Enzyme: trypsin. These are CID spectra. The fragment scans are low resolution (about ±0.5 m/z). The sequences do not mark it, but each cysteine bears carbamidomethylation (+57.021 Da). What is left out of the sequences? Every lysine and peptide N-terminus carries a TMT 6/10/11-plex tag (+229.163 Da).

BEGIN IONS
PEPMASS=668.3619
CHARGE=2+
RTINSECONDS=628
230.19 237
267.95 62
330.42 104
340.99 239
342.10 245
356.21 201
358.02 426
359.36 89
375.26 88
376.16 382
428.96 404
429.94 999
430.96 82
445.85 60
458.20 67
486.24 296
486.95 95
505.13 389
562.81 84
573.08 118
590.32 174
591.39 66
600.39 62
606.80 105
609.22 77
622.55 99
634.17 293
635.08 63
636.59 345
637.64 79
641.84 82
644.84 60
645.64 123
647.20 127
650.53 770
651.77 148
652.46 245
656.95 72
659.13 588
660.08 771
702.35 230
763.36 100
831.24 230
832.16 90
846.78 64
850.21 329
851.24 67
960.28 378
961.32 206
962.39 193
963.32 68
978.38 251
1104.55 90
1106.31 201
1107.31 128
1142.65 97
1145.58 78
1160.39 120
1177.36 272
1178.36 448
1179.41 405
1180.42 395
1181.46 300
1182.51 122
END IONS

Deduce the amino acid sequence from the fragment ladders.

The neutral mass of the precursor (m/z 668.3619, 2+) is 1334.709 Da.

y ions, from the C-terminus, starting at water plus a proton (19.018):
y1 376.16: +357.14 = K(+229.16)
y2 505.13: +128.97 = E
y3 634.17: +129.04 = E
y4 763.36: +129.19 = E
y5 850.21: +86.85 = S
y6 978.38: +128.17 = Q
Subtracting the last y ion from MH+: 357.34 = Q with the terminal +229.16

The b series goes from the N-terminus, and its starting value is a proton (1.007):
b1 358.02: +357.01 = Q with the terminal +229.16
b2 486.24: +128.22 = Q
b3 573.08: +86.84 = S
b4 702.35: +129.27 = E
b5 831.24: +128.89 = E
b6 960.28: +129.04 = E
The last b ion falls 357.43 short of MH+ minus water, which corresponds to K(+229.16)

Spectrum assigned to QQSEEEK (calc. 1334.708 Da).

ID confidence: 0.99
Assigned peaks: {"b1": 358.02, "y1": 376.16, "a2": 458.20, "b2": 486.24, "y2": 505.13, "b3": 573.08, "y3": 634.17, "y3 iso1": 635.08, "parent-H2O++": 659.13, "b4": 702.35, "y4": 763.36, "b5": 831.24, "b5 iso1": 832.16, "y5": 850.21, "y5 iso1": 851.24, "b6": 960.28, "y6": 978.38}